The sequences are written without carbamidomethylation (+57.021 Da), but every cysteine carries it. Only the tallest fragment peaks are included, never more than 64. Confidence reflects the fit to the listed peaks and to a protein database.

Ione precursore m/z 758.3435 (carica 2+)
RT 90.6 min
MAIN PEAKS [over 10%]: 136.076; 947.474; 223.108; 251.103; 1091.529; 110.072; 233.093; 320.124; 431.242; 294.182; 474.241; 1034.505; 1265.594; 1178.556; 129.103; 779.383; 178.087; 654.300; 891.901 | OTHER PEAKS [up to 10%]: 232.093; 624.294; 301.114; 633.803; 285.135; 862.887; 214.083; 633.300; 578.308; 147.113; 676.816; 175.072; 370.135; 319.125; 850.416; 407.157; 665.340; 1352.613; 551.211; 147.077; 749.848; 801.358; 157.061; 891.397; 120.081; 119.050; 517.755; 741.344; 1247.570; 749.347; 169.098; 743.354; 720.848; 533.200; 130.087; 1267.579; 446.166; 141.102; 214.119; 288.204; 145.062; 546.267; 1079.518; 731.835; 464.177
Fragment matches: 147.113 = y1 +K; 294.182 = y2 +F; 431.242 = y3 +H; 578.308 = y4 +F; 665.340 = y5 +S; 779.383 = y6 +N; 850.416 = y7 +A; 947.474 = y8 +P; 474.241 = y8++; 1034.505 = y9 +S; 517.755 = y9++; 1091.529 = y10 +G; 546.267 = y10++; 1178.556 = y11 +S; 1265.594 = y12 +S; 633.300 = y12++; 1352.613 = y13 +S; 676.816 = y13++; 251.103 = b2 +YS; 129.103 = y1-H2O; 130.087 = y1-NH3; 1247.570 = y12-H2O; 624.294 = y12-H2O++; 233.093 = b2-H2O; 320.124 = b3-H2O; 407.157 = b4-H2O; 464.177 = b5-H2O; 551.211 = b6-H2O; 223.108 = a2; 749.347 = precursor-H2O++; 141.102 = int PA-CO; 145.062 = int SG; 147.077 = int SS-CO; 157.061 = int SS-H2O; 169.098 = int PA; 175.072 = int SS; 214.083 = int SSG-H2O; 232.093 = int SSG; 285.135 = int FH; 319.125 = int SSSG; 654.300 = int PANSFH; 110.072 = immonium H; 120.081 = immonium F; 136.076 = immonium Y; 633.803 = y12++ M+1; 749.848 = precursor-H2O++ M+1
Sequence: YSSSGSPANSFHFK [99%]
Formula: C68H94N18O22 | Calculated mass: 1514.6790 Da | Matched intensity: 87% | Protein match: Eukaryotic elongation factor 2 kinase (EEF2K, O00418) | Position in protein: 69-82 | Protein's organism: Homo sapiens

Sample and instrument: Source organism: Homo sapiens. Fragmentation: HCD.